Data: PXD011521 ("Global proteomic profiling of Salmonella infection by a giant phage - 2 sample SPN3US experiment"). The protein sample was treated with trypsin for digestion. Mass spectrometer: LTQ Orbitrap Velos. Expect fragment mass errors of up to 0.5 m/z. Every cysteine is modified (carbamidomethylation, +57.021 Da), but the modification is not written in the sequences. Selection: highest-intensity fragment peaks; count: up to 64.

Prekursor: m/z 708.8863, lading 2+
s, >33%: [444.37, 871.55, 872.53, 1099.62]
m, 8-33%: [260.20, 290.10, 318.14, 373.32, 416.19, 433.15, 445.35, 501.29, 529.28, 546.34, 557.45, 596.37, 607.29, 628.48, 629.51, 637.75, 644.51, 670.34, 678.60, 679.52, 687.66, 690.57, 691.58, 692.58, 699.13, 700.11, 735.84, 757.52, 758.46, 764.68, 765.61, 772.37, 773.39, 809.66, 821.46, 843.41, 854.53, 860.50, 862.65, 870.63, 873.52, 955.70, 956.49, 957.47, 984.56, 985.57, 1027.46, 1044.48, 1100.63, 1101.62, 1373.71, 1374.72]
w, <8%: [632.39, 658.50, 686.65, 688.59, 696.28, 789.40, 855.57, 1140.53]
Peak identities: 260.20 = y2+ | 290.10 = a2+ | 318.14 = b2+ | 373.32 = y3+ | 416.19 = b3-NH3+ | 433.15 = b3+ | 444.37 = y4+ | 445.35 = y4+ 13C | 529.28 = b4-NH3+ | 546.34 = b4+ | 557.45 = y5+ | 628.48 = y6+ | 629.51 = y6+ 13C | 632.39 = a5+ | 700.11 = parent-H2O++ | 757.52 = y7+ | 758.46 = y7+ 13C | 772.37 = b6-NH3+ | 773.39 = b6-NH3+ 13C | 789.40 = b6+ | 843.41 = b7-NH3+ | 854.53 = y8-NH3+ | 855.57 = y8-NH3+ 13C | 860.50 = b7+ | 871.55 = y8+ | 872.53 = y8+ 13C | 956.49 = b8-NH3+ | 957.47 = b8-NH3+ 13C | 984.56 = y9+ | 985.57 = y9+ 13C | 1027.46 = b9-NH3+ | 1044.48 = b9+ | 1099.62 = y10+ | 1100.63 = y10+ 13C | 1140.53 = b10-NH3+
Proposed sequence: (+26)-QYDINEAIALLK - moderate, 65%; or something else - very low, 35%